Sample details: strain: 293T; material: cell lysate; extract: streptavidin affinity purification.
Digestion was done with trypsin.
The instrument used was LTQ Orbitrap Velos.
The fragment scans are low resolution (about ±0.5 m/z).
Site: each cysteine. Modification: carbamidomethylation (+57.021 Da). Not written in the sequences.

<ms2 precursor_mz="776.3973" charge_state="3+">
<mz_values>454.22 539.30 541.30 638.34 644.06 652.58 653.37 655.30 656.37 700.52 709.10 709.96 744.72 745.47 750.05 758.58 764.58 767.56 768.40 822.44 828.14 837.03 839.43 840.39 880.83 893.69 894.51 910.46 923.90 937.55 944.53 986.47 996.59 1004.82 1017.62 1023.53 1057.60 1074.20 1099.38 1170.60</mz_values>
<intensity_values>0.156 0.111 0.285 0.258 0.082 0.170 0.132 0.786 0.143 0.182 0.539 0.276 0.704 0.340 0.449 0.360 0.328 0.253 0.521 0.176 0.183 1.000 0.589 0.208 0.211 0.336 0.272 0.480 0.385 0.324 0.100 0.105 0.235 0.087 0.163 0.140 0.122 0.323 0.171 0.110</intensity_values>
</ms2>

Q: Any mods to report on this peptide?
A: Affirmative: a SILAC label on K2 and a heavy SILAC label on R21.

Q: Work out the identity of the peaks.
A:
- 454.22: y3
- 541.30: y4
- 655.30: y5
- 768.40: y6
- 839.43: y7
- 910.46: y8
- 1023.53: y9
- 1004.82: y18 2+
- 709.10: b13 2+
- 744.72: b14 2+
- 837.03: b16 2+
- 893.69: b17 2+
- 937.55: b18 2+
- 1017.62: b19 2+
- 1074.20: b20 2+
- 638.34: y5-NH3
- 822.44: y7-NH3
- 986.47: b9-NH3
- 700.52: b13-H2O 2+
- 828.14: b16-H2O 2+
- 656.37: y5 13C
- 840.39: y7 13C

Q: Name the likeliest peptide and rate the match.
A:
#1 DK(+4)APGQLECETAIAALNSCLR(+6) (prob. 0.99)

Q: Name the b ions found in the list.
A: b13, b14, b16, b17, b18, b19 and b20.

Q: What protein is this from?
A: Talin-1 (TLN1, Q9Y490), residues 1653 to 1673.

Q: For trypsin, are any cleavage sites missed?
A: There are none.

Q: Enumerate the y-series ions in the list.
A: y3, y4, y5, y6, y7, y8, y9 and y18.